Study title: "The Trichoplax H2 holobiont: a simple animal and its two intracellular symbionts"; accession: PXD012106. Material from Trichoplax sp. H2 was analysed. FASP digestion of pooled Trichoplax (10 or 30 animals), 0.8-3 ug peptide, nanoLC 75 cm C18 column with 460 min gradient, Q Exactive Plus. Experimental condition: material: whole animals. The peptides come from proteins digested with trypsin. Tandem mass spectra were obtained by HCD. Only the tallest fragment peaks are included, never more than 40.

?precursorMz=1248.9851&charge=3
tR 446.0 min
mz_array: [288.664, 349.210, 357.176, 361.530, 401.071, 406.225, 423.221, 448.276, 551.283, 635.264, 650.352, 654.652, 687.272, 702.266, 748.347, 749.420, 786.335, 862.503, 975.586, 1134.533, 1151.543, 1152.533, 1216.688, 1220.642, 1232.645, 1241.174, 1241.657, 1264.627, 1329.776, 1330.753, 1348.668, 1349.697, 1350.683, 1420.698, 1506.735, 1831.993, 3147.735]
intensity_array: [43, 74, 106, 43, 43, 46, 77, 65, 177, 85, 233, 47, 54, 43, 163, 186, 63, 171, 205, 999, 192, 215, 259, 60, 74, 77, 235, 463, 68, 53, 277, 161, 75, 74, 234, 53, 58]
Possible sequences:
1. DQIYDIFQQLPPDIQVVLLSATIPDDVMEVTTK: high
Calculated monoisotopic mass: 3743.9219 Da; Precursor mass error: +3.1 ppm; Matched intensity: 60%; Cleavages seen: 11 of 32; Measured neutral mass: 3743.933 Da; Stretches of unproven order: D1-I3, Y4-D5, F7-Q9, P11-V16, V17-L19, S20-A21, T22-I23, P24-E29, T31-K33
What each peak is: 349.210 y3 | 357.176 b3 | 423.221 int(LPPD) | 448.276 y4 | 551.283 int(PPDIQ) | 635.264 b5 | 650.352 int(PPDIQV) | 748.347 b6 | 1134.533 y10 | 1151.543 b9 | 1232.645 y23-17^2 | 1241.174 y23^2 | 1264.627 b10 | 1348.668 y12 | 1506.735 y14 | 1831.993 y17